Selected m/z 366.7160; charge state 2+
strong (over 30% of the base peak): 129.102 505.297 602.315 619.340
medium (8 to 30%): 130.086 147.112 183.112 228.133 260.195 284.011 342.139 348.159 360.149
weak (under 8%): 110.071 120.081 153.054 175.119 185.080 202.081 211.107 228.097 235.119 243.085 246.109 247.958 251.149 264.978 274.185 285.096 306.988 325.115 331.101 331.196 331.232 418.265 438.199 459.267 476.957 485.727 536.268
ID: INSSAIK (prob. 0.99)
Formula: C31H57N9O11; Precursor mass error: -0.4 ppm; Share of listed intensity explained: 69%; Bonds covered: 6 of 6; Measured neutral mass: 731.417 Da; Residues the ladder does not order: none
Fragment assignments:
- y1-H2O, 129.102
- y1-NH3, 130.086
- y1, 147.112
- internal NS, 202.081
- b2-NH3, 211.107
- internal SSA-H2O, 228.097
- b2, 228.133
- internal SSA, 246.109
- y2, 260.195
- y3, 331.232
- internal NSSA, 360.149
- y4, 418.265
- y5, 505.297
- y6-NH3, 602.315
- y6, 619.340

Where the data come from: Sample origin: Homo sapiens. Protease used: trypsin. Fragmentation: HCD.